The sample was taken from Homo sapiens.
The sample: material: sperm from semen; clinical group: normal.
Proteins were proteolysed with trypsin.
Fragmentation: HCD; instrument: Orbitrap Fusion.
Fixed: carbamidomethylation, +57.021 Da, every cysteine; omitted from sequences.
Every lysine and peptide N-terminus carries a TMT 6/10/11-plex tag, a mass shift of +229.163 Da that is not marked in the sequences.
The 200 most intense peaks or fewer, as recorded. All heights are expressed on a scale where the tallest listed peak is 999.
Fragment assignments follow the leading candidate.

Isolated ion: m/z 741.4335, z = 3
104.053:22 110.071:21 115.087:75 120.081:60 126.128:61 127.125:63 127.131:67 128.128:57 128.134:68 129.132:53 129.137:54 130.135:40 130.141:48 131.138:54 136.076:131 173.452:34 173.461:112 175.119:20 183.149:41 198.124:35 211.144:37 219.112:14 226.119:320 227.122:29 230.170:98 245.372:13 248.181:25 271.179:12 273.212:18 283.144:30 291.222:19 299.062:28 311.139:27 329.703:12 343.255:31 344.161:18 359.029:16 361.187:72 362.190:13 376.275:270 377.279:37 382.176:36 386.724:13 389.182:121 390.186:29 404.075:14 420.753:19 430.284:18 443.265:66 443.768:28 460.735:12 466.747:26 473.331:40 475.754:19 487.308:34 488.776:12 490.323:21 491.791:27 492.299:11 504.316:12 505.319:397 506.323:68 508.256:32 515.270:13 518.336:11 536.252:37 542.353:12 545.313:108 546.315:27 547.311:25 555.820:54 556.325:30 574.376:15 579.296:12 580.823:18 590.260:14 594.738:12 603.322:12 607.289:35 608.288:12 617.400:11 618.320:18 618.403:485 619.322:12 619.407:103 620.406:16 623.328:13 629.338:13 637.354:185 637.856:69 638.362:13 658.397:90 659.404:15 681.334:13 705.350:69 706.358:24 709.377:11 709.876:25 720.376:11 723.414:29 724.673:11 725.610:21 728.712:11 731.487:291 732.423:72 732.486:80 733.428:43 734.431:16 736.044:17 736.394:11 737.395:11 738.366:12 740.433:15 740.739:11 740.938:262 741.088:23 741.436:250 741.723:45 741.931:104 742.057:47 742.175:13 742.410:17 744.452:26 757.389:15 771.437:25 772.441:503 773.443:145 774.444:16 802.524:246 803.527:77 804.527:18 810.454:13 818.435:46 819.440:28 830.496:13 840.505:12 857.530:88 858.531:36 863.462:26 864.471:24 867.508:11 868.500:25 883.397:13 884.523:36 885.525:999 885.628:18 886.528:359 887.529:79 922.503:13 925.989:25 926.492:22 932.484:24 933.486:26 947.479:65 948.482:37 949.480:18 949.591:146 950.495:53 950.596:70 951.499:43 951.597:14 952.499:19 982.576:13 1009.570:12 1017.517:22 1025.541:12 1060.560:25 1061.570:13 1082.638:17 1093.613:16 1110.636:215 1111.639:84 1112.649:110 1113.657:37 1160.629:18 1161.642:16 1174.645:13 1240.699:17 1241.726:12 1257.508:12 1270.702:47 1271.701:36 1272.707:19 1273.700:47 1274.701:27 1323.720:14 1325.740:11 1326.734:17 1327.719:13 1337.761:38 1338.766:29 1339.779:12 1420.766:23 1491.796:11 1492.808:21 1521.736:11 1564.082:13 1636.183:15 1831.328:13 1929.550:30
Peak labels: [(376.275, "y1"), (505.319, "y2"), (618.403, "y3"), (731.487, "y4"), (802.524, "y5"), (949.591, "y6"), (1112.649, "y7"), (1337.761, "y9"), (430.284, "b2"), (545.313, "b3"), (658.397, "b4"), (772.441, "b5"), (885.525, "b6"), (982.576, "b7"), (1110.636, "b8"), (1273.700, "b9"), (1420.766, "b10"), (1491.796, "b11"), (487.308, "y2-H2O"), (867.508, "b6-H2O"), (868.500, "b6-NH3"), (1093.613, "b8-NH3"), (857.530, "a6"), (1082.638, "a8"), (741.436, "precursor+++"), (1111.639, "precursor++"), (183.149, "internal LP-CO"), (198.124, "internal PQ-CO"), (211.144, "internal LP"), (219.112, "internal FA"), (226.119, "internal PQ"), (283.144, "internal YF-CO"), (311.139, "internal YF"), (382.176, "internal YFA"), (389.182, "internal PQY"), (536.252, "internal PQYF"), (607.289, "internal PQYFA"), (720.376, "internal PQYFAI"), (120.081, "imm(F)"), (136.076, "imm(Y)"), (230.170, "cleaved tag"), (126.128, "reporter ion"), (127.125, "reporter ion"), (127.131, "reporter ion"), (128.128, "reporter ion"), (128.134, "reporter ion"), (129.132, "reporter ion"), (129.137, "reporter ion"), (130.135, "reporter ion"), (130.141, "reporter ion"), (131.138, "reporter ion"), (227.122, "internal PQ isotope"), (377.279, "y1 isotope"), (390.186, "internal PQY isotope"), (506.323, "y2 isotope"), (546.315, "b3 isotope"), (608.288, "internal PQYFA isotope"), (619.407, "y3 isotope"), (620.406, "y3 2nd isotope"), (659.404, "b4 isotope"), (732.486, "y4 isotope"), (773.443, "b5 isotope"), (774.444, "b5 2nd isotope"), (803.527, "y5 isotope"), (804.527, "y5 2nd isotope"), (858.531, "a6 isotope"), (886.528, "b6 isotope"), (887.529, "b6 2nd isotope"), (950.596, "y6 isotope"), (951.597, "y6 2nd isotope"), (1113.657, "y7 isotope"), (1274.701, "b9 isotope"), (1338.766, "y9 isotope"), (1339.779, "y9 2nd isotope")]
Candidates, best first:
  VTDINLPQYFAIIEK [0.99]
Modifications: only the fixed ones; Calculated mass: 2221.2764 Da; Precursor mass error: +1.0 ppm; Share of listed intensity explained: 68%; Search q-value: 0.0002; Source protein: Coiled-coil domain-containing protein 63 (CCDC63, Q8NA47); Measured neutral mass: 2221.279 Da
Another precursor seems to contribute: IFQNMSPLLELSSENLR, charge 3, m/z 740.74; its peaks: y1 175.119, b2 490.323, y5 618.320, y6 705.350, b4 732.423, y7 818.435, b5 863.462, y8 947.479, b6 950.495, y9 1060.560, b8 1160.629, y11 1270.702